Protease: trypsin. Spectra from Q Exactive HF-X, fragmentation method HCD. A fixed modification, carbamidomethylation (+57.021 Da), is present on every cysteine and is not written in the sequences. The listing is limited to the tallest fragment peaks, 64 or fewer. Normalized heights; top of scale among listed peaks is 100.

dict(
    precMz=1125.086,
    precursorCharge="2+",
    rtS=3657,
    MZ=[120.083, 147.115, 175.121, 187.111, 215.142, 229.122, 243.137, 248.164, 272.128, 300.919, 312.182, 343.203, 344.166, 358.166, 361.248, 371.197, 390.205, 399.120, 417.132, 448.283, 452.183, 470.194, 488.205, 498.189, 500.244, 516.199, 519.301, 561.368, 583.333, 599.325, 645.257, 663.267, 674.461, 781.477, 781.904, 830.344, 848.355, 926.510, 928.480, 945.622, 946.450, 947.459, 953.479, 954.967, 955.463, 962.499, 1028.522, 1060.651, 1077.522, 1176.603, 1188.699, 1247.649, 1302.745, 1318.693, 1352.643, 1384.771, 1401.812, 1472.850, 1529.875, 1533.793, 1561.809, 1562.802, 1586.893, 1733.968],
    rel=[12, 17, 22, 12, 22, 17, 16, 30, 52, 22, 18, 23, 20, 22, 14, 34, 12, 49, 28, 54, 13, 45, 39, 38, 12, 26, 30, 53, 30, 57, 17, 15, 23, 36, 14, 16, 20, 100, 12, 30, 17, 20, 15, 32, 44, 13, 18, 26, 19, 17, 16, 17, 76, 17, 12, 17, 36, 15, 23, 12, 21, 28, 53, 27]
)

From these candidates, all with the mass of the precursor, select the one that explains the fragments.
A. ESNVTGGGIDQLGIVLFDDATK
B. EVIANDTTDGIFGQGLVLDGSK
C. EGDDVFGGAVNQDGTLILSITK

C fits best.

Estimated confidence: secure
Matched peaks: 147.115: y1, 248.164: y2, 361.248: y3, 448.283: y4, 561.368: y5, 1188.699: y11, 1302.745: y12, 1401.812: y13, 1472.850: y14, 1529.875: y15, 1586.893: y16, 1733.968: y17, 417.132: b4, 516.199: b5, 663.267: b6, 848.355: b9, 399.120: b4-H2O, 498.189: b5-H2O, 645.257: b6-H2O, 830.344: b9-H2O, 488.205: a5, 120.083: F immonium